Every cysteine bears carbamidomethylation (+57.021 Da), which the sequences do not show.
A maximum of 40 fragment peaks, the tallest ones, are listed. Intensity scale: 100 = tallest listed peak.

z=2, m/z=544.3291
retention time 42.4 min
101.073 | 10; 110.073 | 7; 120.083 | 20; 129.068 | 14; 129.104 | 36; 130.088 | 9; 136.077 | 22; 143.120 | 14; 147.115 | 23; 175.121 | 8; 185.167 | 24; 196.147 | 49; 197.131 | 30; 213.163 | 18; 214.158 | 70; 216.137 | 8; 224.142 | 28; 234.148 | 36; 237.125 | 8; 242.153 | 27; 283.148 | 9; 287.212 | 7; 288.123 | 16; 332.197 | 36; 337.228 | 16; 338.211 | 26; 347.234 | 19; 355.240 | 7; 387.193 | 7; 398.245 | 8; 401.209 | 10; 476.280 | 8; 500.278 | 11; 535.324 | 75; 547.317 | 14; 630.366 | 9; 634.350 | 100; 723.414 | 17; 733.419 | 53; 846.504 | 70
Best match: QILVSAEISK
Assignment confidence: almost certain
Mods: none
Order not shown by the fragments: Q1-I2
Annotated peaks: 101.073 (a1), 129.104 (y1-H2O), 130.088 (y1-NH3), 147.115 (y1), 185.167 (int(LV-CO)), 213.163 (int(LV)), 214.158 (a2), 216.137 (y2-H2O), 224.142 (b2-H2O), 234.148 (y2), 242.153 (b2), 288.123 (int(SAE)), 337.228 (b3-H2O), 338.211 (b3-NH3), 347.234 (y3), 355.240 (b3), 387.193 (int(VSAE)), 401.209 (int(SAEI)), 476.280 (y4), 535.324 (precursor-H2O++), 547.317 (y5), 634.350 (y6), 723.414 (b7-H2O), 733.419 (y7), 846.504 (y8)

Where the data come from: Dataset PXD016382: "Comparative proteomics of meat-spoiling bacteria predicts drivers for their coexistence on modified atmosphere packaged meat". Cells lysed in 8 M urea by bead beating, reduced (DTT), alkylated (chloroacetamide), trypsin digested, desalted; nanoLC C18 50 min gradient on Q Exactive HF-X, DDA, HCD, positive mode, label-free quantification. Conditions of this sample: material: bacterial cells; medium: meat simulation medium; time: exponential growth phase. The proteins had been digested by trypsin. MS2 spectra: HCD, acquired on Q Exactive HF-X.